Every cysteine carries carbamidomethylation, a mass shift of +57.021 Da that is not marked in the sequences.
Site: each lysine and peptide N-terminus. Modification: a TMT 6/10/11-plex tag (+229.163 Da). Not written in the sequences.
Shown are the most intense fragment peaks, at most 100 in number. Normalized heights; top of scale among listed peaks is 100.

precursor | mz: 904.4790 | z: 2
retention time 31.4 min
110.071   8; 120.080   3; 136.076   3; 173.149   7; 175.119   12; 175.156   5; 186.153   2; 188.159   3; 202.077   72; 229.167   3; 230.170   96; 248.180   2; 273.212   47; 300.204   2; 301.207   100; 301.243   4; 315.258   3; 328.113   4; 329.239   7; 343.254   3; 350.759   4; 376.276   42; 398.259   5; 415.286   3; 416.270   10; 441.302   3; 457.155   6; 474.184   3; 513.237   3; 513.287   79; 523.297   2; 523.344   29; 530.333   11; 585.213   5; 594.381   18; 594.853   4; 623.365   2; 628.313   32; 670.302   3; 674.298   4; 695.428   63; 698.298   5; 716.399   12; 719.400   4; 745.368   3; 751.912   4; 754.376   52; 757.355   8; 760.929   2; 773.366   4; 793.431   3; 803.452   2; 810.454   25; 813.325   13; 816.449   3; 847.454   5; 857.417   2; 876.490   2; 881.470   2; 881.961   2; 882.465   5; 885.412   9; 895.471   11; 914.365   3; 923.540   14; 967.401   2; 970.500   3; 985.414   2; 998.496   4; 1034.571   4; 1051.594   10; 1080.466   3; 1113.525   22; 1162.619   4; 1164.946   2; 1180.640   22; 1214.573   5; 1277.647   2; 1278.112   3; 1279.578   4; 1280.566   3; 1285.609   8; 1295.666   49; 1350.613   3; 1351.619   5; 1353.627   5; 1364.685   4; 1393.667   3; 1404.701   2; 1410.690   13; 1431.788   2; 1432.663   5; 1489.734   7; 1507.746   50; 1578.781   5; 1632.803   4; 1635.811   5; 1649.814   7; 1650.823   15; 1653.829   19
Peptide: APN[+0.9840]DEQLDTAFK [firm, 99%]
Formula: C74[13C]8H128N16[15N]2O27 | Explained intensity: 71% | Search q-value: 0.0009
Fragment matches: immonium F = 120.08, cleaved tag = 230.17, a1+ = 273.21, b1+ = 301.21, int PN[+0.9840]D = 328.11, y1+ = 376.28, b2+ = 398.26, int PN[+0.9840]DE = 457.16, b3+ = 513.29, y2+ = 523.34, int PN[+0.9840]DEQ = 585.21, y3+ = 594.38, b4+ = 628.31, y4+ = 695.43, int PN[+0.9840]DEQL = 698.30, y11-H2O++ = 745.37, y11++ = 754.38, b5+ = 757.36, y5-NH3+ = 793.43, y5+ = 810.45, a6+ = 857.42, b6+ = 885.41, precursor-H2O++ = 895.47, y6+ = 923.54, a7+ = 970.50, b7+ = 998.50, y7-NH3+ = 1034.57, y7+ = 1051.59, b8+ = 1113.53, y8-H2O+ = 1162.62, y8+ = 1180.64, b9+ = 1214.57, y9-H2O+ = 1277.65, b10+ = 1285.61, y9+ = 1295.67, y10-NH3+ = 1393.67, y10+ = 1410.69, y11-H2O+ = 1489.73, y11+ = 1507.75

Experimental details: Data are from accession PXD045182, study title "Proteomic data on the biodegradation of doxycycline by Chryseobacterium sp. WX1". Sample origin: Chryseobacterium sp. P567. Experimental condition: strain: WX1; material: cells; time: 24 h; medium: doxycycline degradation medium. Proteins were subjected to digestion with trypsin. The measurements used Orbitrap Exploris 480 as the mass spectrometer and HCD for fragmentation.